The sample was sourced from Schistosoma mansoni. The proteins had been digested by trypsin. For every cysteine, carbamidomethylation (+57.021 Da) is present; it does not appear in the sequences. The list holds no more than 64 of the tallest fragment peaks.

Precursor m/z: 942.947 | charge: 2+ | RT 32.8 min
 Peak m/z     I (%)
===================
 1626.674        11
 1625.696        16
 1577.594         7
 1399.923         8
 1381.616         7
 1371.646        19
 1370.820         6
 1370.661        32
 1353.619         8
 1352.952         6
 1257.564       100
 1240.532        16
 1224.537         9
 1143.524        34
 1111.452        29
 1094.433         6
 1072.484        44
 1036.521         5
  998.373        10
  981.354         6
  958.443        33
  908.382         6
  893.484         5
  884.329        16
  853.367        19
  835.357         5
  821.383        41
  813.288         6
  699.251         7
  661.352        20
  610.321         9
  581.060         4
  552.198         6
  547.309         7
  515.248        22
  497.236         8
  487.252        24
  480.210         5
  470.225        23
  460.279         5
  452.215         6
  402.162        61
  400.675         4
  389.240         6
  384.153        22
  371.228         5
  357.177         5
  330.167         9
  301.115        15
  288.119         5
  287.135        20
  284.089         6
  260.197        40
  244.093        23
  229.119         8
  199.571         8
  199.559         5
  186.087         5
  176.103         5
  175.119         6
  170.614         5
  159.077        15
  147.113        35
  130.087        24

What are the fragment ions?
y1-NH3 = 130.09, y1 = 147.11, b2 = 159.08, int(GQ) = 186.09, int(DL) = 229.12, int(QD) = 244.09, y2 = 260.20, b3 = 287.14, int(SAE) = 288.12, int(GQD) = 301.12, int(QDL) = 357.18, y3-H2O = 371.23, b4-H2O = 384.15, y3 = 389.24, b4 = 402.16, y4 = 460.28, a5 = 487.25, b5-H2O = 497.24, b5 = 515.25, y5 = 547.31, b6-H2O = 610.32, y6 = 661.35, y7 = 821.38, y8 = 958.44, y9 = 1072.48, y10 = 1143.52, b11 = 1224.54, y11-NH3 = 1240.53, y11 = 1257.56, y12-NH3 = 1353.62, y12 = 1370.66, b15 = 1625.70

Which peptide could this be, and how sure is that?
TGQDLLNANHCNSAEIK - 99%

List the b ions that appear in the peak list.
b2, b3, b4, b5, b11 and b15.

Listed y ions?
y1, y2, y3, y4, y5, y6, y7, y8, y9, y10, y11 and y12.